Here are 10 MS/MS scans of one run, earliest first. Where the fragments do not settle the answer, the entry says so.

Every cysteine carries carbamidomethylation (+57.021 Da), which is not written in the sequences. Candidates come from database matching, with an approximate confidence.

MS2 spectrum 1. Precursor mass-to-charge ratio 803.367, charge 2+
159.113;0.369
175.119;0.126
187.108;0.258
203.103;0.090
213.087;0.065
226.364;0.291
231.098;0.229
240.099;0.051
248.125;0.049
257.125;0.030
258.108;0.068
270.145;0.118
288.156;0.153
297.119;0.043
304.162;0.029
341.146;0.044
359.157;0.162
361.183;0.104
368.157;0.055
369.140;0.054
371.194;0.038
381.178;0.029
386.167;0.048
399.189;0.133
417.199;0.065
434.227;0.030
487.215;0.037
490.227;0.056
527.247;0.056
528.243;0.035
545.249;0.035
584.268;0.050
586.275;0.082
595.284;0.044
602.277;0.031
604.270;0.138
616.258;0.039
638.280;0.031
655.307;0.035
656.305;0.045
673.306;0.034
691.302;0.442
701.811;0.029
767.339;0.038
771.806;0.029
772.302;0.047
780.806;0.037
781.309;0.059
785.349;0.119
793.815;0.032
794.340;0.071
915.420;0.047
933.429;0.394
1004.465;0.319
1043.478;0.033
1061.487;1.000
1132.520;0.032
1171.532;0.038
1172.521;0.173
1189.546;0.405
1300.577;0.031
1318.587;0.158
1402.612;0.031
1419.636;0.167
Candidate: no peptide assigned
Precursor neutral mass: 1604.719 Da

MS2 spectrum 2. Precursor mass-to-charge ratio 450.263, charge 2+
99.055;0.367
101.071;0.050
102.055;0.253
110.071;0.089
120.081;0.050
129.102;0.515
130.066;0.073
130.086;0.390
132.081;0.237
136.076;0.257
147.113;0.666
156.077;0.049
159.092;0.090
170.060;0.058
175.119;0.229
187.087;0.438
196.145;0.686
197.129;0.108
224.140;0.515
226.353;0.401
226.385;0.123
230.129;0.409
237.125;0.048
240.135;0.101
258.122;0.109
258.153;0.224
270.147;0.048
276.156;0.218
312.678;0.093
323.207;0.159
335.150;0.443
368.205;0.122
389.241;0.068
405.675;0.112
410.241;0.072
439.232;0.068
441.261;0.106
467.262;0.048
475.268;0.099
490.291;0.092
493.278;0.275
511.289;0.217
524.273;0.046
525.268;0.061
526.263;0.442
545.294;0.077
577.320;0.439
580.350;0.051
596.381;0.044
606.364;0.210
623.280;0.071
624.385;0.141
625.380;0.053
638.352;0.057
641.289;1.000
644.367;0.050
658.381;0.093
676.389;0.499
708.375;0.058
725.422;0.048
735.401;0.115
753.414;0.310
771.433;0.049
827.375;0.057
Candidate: unknown
Precursor neutral mass: 898.511 Da

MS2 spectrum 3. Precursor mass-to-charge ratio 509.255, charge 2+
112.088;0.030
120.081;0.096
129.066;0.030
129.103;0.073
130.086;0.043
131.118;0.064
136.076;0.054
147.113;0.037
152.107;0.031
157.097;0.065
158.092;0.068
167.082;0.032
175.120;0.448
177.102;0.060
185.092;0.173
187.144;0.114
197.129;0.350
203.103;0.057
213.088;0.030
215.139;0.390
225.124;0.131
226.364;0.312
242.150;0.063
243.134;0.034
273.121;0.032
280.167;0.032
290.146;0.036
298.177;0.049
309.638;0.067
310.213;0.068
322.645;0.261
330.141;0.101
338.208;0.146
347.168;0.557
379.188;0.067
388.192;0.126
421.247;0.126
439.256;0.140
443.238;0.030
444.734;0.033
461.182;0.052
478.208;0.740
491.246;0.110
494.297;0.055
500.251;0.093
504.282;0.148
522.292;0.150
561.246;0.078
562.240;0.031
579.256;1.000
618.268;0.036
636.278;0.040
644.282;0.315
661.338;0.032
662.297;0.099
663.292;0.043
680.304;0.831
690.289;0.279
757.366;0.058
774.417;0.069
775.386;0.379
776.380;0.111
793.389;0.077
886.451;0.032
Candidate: ELLT[Dehydrated]TMGDR (confidence 0.30)
Precursor neutral mass: 1016.495 Da
Annotation:
112.088	immonium R-NH3
157.097	internal-T[Dehydrated]T-CO
158.092	y1-NH3
167.082	internal-T[Dehydrated]T-H2O
175.120	y1
185.092	internal-T[Dehydrated]T
197.129	internal-LT[Dehydrated]
215.139	a2
225.124	b2-H2O
243.134	b2
273.121	y2-NH3
280.167	internal-LT[Dehydrated]T-H2O
290.146	y2
298.177	internal-LT[Dehydrated]T
310.213	internal-LLT[Dehydrated]
322.645	y6-H2O^2
330.141	y3-NH3
338.208	b3-H2O
347.168	y3
379.188	y7-H2O^2
388.192	y7^2
421.247	b4-H2O
439.256	b4
444.734	y8^2
461.182	y4-NH3
478.208	y4
500.251	p-H2O^2
522.292	b5-H2O
561.246	y5-H2O
579.256	y5
644.282	y6-H2O
662.297	y6
757.366	y7-H2O

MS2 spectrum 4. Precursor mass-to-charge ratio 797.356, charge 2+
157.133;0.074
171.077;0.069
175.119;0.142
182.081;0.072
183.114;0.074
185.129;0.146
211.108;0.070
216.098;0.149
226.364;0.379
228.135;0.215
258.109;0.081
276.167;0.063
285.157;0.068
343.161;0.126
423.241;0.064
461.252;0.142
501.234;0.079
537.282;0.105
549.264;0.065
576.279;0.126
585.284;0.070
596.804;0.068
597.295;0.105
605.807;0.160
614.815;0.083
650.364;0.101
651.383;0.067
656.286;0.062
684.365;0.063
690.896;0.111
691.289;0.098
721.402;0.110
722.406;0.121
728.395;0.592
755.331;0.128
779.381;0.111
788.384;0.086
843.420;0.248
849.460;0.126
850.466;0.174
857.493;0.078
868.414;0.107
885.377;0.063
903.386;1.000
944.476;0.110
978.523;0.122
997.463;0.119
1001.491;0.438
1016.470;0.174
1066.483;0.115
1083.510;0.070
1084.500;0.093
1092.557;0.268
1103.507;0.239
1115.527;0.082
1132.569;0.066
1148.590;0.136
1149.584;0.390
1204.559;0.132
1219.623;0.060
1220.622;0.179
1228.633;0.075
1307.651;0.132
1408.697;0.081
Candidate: SSTNTSLPDDN[Deamidated]GAWK (confidence 0.99)
Mods: deamidation on N11; Monoisotopic mass: 1592.6954 Da; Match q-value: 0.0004; Precursor neutral mass: 1592.697 Da; Residues whose order the peaks leave open: S1-N4, G12-K15
Annotation:
258.109	b3-H2O
461.252	y4
576.279	y5
788.384	b8
903.386	y8
1016.470	y9
1103.507	y10
1204.559	y11

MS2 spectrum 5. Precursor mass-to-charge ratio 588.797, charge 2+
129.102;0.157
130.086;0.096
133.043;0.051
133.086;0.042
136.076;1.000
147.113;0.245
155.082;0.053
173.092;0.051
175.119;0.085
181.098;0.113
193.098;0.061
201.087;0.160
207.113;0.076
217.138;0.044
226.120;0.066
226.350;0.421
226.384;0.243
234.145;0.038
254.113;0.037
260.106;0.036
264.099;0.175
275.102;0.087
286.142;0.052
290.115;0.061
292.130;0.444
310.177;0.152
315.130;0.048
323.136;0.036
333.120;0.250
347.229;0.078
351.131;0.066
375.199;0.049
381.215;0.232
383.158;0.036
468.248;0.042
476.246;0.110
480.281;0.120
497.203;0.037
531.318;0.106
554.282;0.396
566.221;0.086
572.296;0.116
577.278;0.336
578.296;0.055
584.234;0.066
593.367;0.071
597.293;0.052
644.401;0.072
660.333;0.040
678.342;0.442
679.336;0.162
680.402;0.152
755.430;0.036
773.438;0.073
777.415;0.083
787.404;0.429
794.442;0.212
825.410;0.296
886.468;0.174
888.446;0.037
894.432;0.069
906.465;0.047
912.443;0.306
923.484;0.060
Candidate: EAAE[Dehydrated]NSLVAYK (confidence 0.45); alternatively E[Dehydrated]AAENSLVAYK (confidence 0.20)
Precursor neutral mass: 1175.579 Da
Annotation (top candidate):
129.102	y1-H2O
130.086	y1-NH3
136.076	immonium Y
147.113	y1
173.092	a2
201.087	b2
254.113	b3-H2O
310.177	y2
381.215	y3
383.158	b4
480.281	y4
497.203	b5
566.221	b6-H2O
584.234	b6
593.367	y5
680.402	y6
777.415	y7-NH3
794.442	y7
888.446	y8-NH3

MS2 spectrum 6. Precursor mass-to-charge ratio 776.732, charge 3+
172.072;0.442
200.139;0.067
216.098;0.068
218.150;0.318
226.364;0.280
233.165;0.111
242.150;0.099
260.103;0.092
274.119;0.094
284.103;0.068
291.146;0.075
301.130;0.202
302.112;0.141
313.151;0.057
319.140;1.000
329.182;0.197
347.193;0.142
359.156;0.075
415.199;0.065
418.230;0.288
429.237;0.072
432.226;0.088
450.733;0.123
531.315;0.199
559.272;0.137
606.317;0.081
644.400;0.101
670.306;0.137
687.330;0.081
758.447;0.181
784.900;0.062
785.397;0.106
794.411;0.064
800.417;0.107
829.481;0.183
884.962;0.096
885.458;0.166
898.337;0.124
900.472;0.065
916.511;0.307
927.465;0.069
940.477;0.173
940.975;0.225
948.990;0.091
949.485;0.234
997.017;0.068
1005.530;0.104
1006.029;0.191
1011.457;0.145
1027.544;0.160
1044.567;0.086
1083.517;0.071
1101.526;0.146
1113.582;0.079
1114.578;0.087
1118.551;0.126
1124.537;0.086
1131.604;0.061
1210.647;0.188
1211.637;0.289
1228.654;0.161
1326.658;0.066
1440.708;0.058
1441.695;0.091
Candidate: NGFIQSLKDDPS[Dehydrated]QSANLLAEAK (confidence 0.50); alternatively NGFIQSLKD[Dehydrated]DPSQSANLLAEAK (confidence 0.20); alternatively NGFIQSLKDD[Dehydrated]PSQSANLLAEAK (confidence 0.15)
Precursor neutral mass: 2327.174 Da
Annotation (top candidate):
172.072	b2
200.139	y2-H2O
216.098	internal-QS
218.150	y2
242.150	internal-IQ
291.146	a3
301.130	b3-H2O
302.112	b3-NH3
319.140	b3
329.182	y3-H2O
347.193	y3
359.156	internal-KDD
415.199	b4-NH3
418.230	y4
432.226	b4
531.315	y5
644.400	y6
758.447	y7
784.900	y15^2
785.397	y15^2 iso1
829.481	y8
884.962	y17^2
885.458	y17^2 iso1
916.511	y9
940.477	y18-NH3^2
940.975	y18-NH3^2 iso1
948.990	y18^2
997.017	y19-NH3^2
1005.530	y19^2
1006.029	y19^2 iso1
1027.544	y10-NH3
1044.567	y10
1101.526	b10-NH3
1113.582	y11
1114.578	y11 iso1
1118.551	b10
1210.647	y12
1440.708	y14

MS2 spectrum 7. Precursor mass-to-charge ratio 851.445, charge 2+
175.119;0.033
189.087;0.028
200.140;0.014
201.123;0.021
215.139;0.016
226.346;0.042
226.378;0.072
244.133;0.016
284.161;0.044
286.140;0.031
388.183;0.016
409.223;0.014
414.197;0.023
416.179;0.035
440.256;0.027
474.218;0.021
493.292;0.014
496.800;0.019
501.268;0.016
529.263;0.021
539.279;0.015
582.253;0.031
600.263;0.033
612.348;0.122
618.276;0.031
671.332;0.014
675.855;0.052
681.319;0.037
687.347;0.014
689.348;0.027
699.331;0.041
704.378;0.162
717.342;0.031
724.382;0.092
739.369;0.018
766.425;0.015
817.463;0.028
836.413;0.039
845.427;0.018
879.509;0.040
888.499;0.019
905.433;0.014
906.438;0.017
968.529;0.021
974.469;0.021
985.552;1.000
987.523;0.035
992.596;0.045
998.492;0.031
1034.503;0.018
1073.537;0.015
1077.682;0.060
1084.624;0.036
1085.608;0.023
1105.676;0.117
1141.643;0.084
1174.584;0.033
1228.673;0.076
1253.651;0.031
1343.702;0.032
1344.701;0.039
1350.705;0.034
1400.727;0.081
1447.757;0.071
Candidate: STIGDSGVPALPSLTMR (confidence 0.99)
Mods: none; Monoisotopic mass: 1700.8767 Da; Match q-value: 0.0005; Precursor neutral mass: 1700.875 Da; Termini: one end was not made by the enzyme; Residues whose order the peaks leave open: S1-T2, P12-M16
Annotation:
175.119	y1
189.087	b2
201.123	internal-SL
215.139	internal-TI
284.161	b3-H2O
286.140	internal-IGD
474.218	b5
600.263	b7-H2O
618.276	b7
687.347	y6-NH3
689.348	a8
699.331	b8-H2O
704.378	y6
717.342	b8
817.463	y7
888.499	y8
968.529	y9-NH3
985.552	y9
1084.624	y10
1141.643	y11
1228.673	y12
1343.702	y13
1344.701	y13 iso1
1400.727	y14

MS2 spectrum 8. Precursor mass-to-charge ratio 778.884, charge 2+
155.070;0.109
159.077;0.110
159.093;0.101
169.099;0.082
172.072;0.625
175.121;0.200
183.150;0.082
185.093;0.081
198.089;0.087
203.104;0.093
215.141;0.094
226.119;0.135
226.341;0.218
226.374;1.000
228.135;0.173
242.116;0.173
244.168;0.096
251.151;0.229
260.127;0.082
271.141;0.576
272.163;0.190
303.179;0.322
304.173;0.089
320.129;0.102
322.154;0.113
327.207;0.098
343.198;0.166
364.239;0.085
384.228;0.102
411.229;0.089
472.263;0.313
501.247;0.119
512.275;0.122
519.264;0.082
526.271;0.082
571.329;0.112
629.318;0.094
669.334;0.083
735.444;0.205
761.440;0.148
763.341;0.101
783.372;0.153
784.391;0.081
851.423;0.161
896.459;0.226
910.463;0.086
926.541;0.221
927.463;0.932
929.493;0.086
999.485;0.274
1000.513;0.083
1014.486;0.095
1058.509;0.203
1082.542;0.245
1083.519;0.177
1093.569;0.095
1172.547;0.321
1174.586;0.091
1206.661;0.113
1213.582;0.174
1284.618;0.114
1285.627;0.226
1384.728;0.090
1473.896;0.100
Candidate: SALAMWLNHLEDR via the M+1 peak (confidence 0.90)
Mods: none; Monoisotopic mass: 1554.7613 Da; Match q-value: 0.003; Precursor neutral mass: 1555.753 Da (M+1 peak); Residues whose order the peaks leave open: S1-A2, H9-D12
Annotation:
159.077	b2
159.093	immonium W
175.121	y1
244.168	a3
272.163	b3
343.198	b4
669.334	y5
783.372	y6
896.459	y7
1082.542	y8
1213.582	y9
1284.618	y10
1285.627	y10 iso1

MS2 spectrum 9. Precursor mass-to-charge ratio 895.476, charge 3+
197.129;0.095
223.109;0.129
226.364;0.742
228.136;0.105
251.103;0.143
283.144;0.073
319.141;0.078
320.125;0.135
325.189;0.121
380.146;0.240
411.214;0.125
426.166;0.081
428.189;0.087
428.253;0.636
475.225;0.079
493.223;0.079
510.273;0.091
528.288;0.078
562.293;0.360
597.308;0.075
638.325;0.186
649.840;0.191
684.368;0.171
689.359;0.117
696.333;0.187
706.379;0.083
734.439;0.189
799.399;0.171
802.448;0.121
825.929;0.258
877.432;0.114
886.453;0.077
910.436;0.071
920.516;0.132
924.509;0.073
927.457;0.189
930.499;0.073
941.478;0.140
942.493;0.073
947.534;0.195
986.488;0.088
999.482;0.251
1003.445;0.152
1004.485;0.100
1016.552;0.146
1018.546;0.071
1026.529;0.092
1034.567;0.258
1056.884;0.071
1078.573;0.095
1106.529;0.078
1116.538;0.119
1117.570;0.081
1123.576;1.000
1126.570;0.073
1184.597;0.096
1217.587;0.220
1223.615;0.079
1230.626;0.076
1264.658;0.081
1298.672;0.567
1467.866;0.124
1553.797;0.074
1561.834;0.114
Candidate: GGGAGQPLPLVSPPFSVPVQN[Deamidated]GAQPPSK (confidence 0.90)
Mods: deamidation on N21; Monoisotopic mass: 2683.3970 Da; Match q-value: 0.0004; Precursor neutral mass: 2683.406 Da; Residues whose order the peaks leave open: G1-Q6, P7-L8, P9-V11, P14-V17, G22-Q24, P25-K28
Annotation:
325.189	internal-PVQ
428.189	b6
428.253	y4
562.293	y11^2
638.325	b8
684.368	y7
799.399	y8
825.929	y16^2
910.436	y9-NH3
927.457	y9
930.499	b11-NH3
947.534	b11
1016.552	b12-H2O
1026.529	y10
1034.567	b12
1123.576	y11
1553.797	y15
1561.834	b17

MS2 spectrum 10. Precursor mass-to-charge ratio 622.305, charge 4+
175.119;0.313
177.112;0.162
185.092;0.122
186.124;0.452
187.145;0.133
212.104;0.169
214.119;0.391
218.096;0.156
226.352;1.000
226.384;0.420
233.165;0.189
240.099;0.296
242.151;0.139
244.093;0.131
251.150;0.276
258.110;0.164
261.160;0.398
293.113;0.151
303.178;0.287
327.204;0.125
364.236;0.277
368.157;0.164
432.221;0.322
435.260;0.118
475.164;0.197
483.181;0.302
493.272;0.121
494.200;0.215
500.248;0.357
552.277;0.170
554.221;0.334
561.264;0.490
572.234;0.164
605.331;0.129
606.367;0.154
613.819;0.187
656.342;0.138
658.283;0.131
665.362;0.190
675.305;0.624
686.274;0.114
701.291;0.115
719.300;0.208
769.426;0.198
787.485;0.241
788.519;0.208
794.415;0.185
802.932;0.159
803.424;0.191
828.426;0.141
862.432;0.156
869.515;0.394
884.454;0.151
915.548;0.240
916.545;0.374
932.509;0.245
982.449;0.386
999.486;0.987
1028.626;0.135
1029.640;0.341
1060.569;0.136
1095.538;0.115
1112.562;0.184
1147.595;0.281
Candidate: EQQN[Deamidated]AFYEILHLPNLNEEQR (confidence 0.95)
Mods: deamidation on N4; Monoisotopic mass: 2485.1874 Da; Precursor neutral mass: 2485.191 Da; Residues whose order the peaks leave open: E1-Q2, Q3-A5, E8-H11, P13-L15
Annotation:
175.119	y1
240.099	b2-H2O
258.110	b2
303.178	y2
364.236	internal-ILH
368.157	b3-H2O
432.221	y3
483.181	b4-H2O
500.248	y8^2
554.221	b5-H2O
561.264	y4
572.234	b5
658.283	y5-NH3
675.305	y5
701.291	b6-H2O
719.300	b6
794.415	y13-NH3^2
802.932	y13^2
884.454	y14^2
982.449	y8-NH3
999.486	y8
1095.538	y9-NH3
1112.562	y9

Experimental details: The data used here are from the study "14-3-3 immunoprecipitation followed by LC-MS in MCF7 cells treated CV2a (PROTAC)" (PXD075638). Taxonomy: Homo sapiens. Conditions of this sample: strain: MCF7; material: cells; extract: pan-14-3-3 immunoprecipitation. Proteins were proteolysed with trypsin. How were the spectra acquired? On Orbitrap Exploris 480, using HCD.